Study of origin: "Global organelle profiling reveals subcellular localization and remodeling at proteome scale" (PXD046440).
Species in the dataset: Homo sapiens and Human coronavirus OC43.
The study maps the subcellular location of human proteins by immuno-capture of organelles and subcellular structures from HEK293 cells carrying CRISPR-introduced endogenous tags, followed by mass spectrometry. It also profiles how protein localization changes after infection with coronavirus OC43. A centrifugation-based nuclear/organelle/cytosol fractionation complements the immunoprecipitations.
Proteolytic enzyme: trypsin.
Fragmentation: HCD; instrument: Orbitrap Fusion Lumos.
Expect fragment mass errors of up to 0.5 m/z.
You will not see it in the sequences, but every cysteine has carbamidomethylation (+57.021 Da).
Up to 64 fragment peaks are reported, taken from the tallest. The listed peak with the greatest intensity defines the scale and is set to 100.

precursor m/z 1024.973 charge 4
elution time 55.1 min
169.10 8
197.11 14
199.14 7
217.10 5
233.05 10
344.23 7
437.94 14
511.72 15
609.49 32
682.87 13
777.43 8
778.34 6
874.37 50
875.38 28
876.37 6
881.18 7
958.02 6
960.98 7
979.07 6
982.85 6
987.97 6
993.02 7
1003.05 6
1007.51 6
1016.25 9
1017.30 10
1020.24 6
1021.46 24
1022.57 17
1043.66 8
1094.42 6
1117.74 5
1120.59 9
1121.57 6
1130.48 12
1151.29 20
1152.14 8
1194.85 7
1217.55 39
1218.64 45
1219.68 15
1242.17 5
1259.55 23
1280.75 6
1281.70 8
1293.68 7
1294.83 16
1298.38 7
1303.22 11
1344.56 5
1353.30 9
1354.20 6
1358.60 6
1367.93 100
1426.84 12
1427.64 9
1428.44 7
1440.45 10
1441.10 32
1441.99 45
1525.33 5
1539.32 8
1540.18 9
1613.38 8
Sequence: GDEADDERSELISEGRPVETDSESEFPVFPTALTSER
P(correct): 0.90
Monoisotopic mass: 4095.8669 Da; Share of listed intensity explained: 34%; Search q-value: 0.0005; Source protein: Rho GTPase-activating protein 21 (ARHGAP21, Q5T5U3); Protein positions: 1616-1652; Taxon: Homo sapiens; Measured neutral mass: 4095.863 Da; Residues whose order the peaks leave open: G1-D21, E23-E25, T31-R37
Peak identities: y8(2+) (437.94), y9(2+) (511.72), b11(2+) or y11(2+) (609.49), y12(2+) (682.87), y7 (777.43), y8 (874.37), y8 13C (875.38), y9 (1021.46), y9 13C (1022.57), y10 (1120.59), y10 13C (1121.57), b21(2+) (1151.29), b22(2+) (1194.85), y11 (1217.55), b24-18(2+) (1293.68), b26(2+) or y26(2+) (1440.45)